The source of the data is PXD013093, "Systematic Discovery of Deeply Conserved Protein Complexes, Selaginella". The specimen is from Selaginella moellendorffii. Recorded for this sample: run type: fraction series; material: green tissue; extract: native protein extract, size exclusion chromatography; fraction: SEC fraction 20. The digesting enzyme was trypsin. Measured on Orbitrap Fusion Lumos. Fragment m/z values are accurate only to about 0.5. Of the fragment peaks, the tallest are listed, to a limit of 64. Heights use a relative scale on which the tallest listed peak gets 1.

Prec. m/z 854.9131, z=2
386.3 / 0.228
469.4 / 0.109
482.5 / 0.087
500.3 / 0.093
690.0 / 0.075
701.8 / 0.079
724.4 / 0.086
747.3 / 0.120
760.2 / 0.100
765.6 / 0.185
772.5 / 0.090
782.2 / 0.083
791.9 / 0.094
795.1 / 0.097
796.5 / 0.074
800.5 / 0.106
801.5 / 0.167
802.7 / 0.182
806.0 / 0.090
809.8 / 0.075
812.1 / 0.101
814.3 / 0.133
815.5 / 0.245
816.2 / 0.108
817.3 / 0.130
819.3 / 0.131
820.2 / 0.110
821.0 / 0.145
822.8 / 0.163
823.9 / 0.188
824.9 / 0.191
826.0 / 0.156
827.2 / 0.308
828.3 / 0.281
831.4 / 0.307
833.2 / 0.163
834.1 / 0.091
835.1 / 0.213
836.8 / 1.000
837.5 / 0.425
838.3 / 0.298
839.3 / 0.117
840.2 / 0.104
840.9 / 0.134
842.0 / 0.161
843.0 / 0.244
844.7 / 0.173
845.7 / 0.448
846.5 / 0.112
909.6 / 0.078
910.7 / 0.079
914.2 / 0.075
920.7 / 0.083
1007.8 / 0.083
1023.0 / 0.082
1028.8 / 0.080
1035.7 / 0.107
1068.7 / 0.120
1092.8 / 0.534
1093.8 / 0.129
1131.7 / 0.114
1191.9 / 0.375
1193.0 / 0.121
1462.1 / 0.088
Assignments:
920.7	y9
1035.7	y10 +D
1092.8	y11 +G
1191.9	y12 +V
500.3	b5-H2O
845.7	precursor-H2O++
1093.8	y11 M+1
1193.0	y12 M+1
Rank 1: DSTTIVGDGSTQEAVTK
Confidence in the match: probable, 90%
Bond coverage: 4 of 16
Observed mass: 1707.812 Da
Order not fixed by the main ion series: D1-I5, G9-K17